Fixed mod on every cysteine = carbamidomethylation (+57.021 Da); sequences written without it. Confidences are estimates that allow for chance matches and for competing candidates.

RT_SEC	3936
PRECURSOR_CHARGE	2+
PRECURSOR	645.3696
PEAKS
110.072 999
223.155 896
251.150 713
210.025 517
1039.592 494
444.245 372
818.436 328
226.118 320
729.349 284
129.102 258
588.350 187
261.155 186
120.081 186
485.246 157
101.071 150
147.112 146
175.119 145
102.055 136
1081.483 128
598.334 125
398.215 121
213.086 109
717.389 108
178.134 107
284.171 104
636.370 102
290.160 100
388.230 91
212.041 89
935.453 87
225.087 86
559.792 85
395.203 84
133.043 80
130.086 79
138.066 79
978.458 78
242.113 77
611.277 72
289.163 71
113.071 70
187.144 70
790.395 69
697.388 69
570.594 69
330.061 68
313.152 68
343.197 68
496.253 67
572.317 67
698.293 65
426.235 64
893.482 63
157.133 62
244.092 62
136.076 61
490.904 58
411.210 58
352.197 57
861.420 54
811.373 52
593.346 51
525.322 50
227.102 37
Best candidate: HITQLVLSHNK, probability 99%
Modifications: none | Elemental formula: C57H96N18O16 | Monoisotopic mass: 1288.7252 Da | Precursor error: -0.4 ppm | Share of listed intensity explained: 47% | Measured neutral mass: 1288.725 Da
Fragment matches: {"immonium H": 110.072, "a2+": 223.155, "b2+": 251.150, "y9+": 1039.592, "y1-H2O+": 129.102, "y2+": 261.155, "y4+": 485.246, "immonium Q": 101.071, "y1+": 147.112, "y5+": 598.334, "y3+": 398.215, "precursor-H2O++": 636.370, "y1-NH3+": 130.086, "internal-ITQ": 343.197, "b10++": 572.317, "b3+": 352.197, "b5+": 593.346}

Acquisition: Sample organism: Homo sapiens. Experimental condition: material: peripheral blood mononuclear cell nuclear extract; treatment: none (nuclear proteome); extract: nuclear extract, FASP digest; method: label-free, UPS2 spike-in. Precursors were fragmented using HCD.